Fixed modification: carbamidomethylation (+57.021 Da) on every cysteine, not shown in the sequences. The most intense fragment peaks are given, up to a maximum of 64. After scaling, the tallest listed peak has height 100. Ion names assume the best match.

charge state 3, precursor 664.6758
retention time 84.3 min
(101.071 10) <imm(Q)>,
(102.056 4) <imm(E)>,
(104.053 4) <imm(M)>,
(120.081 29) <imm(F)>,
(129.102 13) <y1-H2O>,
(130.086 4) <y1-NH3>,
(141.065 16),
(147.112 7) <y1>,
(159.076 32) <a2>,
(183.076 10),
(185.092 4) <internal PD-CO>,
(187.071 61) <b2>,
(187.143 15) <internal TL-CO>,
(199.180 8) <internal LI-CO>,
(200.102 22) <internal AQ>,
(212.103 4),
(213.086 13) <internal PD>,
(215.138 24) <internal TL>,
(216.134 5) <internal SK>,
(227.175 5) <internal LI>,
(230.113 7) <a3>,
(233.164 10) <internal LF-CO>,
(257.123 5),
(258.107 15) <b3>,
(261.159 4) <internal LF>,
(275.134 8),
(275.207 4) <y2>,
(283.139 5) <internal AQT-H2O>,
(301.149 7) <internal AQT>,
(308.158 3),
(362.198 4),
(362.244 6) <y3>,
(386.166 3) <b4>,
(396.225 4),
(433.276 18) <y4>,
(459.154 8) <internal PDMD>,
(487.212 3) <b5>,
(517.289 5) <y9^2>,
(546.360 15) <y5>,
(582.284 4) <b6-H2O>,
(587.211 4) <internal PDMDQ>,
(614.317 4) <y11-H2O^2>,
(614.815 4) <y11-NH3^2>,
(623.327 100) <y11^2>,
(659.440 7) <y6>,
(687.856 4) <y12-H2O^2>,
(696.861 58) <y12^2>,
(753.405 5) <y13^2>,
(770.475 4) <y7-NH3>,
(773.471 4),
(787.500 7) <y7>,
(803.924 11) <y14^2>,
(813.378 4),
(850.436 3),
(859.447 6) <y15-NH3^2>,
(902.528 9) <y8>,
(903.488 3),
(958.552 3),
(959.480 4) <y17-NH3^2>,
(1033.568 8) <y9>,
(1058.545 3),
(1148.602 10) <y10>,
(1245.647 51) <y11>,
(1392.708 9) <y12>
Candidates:
  GEAQTLFPDMDQLIASKK: near certain, 99%
Monoisotopic mass: 1991.0034 Da | Precursor error: +1.1 ppm | Matched intensity: 90% | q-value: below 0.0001 | Protein match: Uncharacterized protein (AXG93_2294s1090, A0A176WFB3) | Location: 157-174 | Residues whose order the peaks leave open: G1-E2

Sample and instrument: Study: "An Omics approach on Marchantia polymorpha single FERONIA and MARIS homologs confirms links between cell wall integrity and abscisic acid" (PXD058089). Sample organism: Marchantia polymorpha. The study compares Marchantia polymorpha knock-down mutants of the FERONIA homolog (Mpfer-1) and the MARIS homolog (Mpmri-1) with wild-type Tak-1 and Tak-2 by transcriptomics and proteomics. It asks how these cell wall integrity components regulate defense and abscisic acid responses. Sample conditions: run type: fraction series; material: thallus with rhizoids; pooled conditions: Tak-1, Tak-2, Mpfer-1, Mpmri-1; extract: strong cation exchange fractionation; fraction: SCX fraction 8. Proteins were digested with trypsin. Recorded with HCD fragmentation (instrument: Q Exactive Plus).